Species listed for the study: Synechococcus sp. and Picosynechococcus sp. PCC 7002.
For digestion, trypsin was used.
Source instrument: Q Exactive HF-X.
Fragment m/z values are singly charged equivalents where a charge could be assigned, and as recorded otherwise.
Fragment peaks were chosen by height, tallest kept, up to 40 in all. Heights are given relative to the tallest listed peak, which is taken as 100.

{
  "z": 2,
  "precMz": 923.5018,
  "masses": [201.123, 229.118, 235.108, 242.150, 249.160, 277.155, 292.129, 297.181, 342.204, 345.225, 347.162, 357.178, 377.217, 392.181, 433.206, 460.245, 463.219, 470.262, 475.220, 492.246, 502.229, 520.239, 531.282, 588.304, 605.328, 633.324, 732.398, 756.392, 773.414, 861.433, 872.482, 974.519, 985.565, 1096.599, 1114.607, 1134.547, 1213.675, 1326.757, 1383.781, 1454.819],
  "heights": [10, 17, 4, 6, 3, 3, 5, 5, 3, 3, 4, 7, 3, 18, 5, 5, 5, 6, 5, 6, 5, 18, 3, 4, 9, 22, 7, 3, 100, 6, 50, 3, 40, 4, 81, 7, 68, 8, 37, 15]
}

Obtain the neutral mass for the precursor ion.
1844.989 Da, obtained as 2 × (m/z − 1.00728).

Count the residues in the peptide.
17 residues.

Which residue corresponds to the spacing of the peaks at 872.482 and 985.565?
The spacing of 113.083 matches leucine or isoleucine (L/I), whose residue mass is 113.084.

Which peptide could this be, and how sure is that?
* DLYAGLVELVPTTEVAR 0.99

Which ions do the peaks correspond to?
a2+ = 201.123; b2+ = 229.118; internal YA = 235.108; internal AGL = 242.150; internal LY-CO = 249.160; internal LY = 277.155; internal YAG = 292.129; internal LVE = 342.204; y3+ = 345.225; b3+ = 392.181; b4+ = 463.219; a5+ = 492.246; b5-H2O+ = 502.229; b5+ = 520.239; a6+ = 605.328; b6+ = 633.324; b7+ = 732.398; y7-NH3+ = 756.392; y7+ = 773.414; b8+ = 861.433; y8+ = 872.482; b9+ = 974.519; y9+ = 985.565; y10-H2O+ = 1096.599; y10+ = 1114.607; y11+ = 1213.675; y12+ = 1326.757; y13+ = 1383.781; y14+ = 1454.819

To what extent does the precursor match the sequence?
The calculated m/z equals 923.5015; accordingly, the error equals +0.4 ppm.

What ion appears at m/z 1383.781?
m/z: 1383.781 | Ion: y13+ | Description: the last 13 residues (GLVELVPTTEVAR), charge 1+